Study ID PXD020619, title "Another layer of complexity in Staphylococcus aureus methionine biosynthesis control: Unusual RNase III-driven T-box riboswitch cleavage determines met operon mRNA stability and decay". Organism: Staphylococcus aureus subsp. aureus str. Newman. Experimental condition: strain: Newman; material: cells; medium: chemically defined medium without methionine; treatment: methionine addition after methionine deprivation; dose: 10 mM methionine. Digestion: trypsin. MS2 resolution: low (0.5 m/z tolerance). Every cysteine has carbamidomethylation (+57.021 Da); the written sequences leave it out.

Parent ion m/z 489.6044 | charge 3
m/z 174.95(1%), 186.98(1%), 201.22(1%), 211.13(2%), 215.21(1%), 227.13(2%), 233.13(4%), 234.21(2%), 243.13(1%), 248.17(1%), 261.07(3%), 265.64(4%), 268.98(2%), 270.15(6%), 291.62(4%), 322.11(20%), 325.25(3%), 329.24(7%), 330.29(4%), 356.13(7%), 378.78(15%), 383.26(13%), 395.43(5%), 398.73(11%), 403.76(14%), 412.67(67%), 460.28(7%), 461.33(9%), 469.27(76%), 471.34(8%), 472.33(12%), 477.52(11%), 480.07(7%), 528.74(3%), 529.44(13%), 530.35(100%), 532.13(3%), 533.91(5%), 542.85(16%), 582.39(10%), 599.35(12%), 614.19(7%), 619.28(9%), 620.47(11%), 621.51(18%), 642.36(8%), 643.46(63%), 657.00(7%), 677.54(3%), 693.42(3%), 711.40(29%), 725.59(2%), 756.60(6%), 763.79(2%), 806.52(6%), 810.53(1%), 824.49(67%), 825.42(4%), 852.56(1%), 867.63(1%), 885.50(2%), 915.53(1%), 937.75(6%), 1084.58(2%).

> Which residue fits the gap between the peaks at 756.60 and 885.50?
Gap 128.90: glutamate (E), residue mass 129.04.

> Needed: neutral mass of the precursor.
First m/z − 1.00728, then × 3: 1465.791 Da.

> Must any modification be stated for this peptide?
The answer is yes: a heavy SILAC label on K12.

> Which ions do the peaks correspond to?
227.13 → b4^2+
265.64 → y4^2+
270.15 → y2
291.62 → b5^2+
322.11 → b3-18 or y5^2+
356.13 → b6^2+
378.78 → y6^2+
383.26 → y3
403.76 → b7-18^2+
412.67 → b7^2+
460.28 → b8-18^2+
469.27 → b8^2+
530.35 → y4
533.91 → b9-18^2+
542.85 → b9^2+
582.39 → b5
599.35 → b10^2+
643.46 → y5
657.00 → b11^2+
693.42 → b6-18
711.40 → b6
756.60 → y6
806.52 → b7-18
824.49 → b7
825.42 → b7 isotope
885.50 → y7
1084.58 → b9

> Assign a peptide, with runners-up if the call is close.
THTLEELIFLDK[+8.0142] 99%

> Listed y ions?
y2, y3, y4, y5, y6 and y7.

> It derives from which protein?
Uncharacterized protein (NWMN_0267, A0A0H3K6P7), residues 63 to 74.

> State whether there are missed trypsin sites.
No missed sites.

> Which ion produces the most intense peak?
Identity of m/z 530.35: y4 - the last 4 residues (FLDK), charge 1+.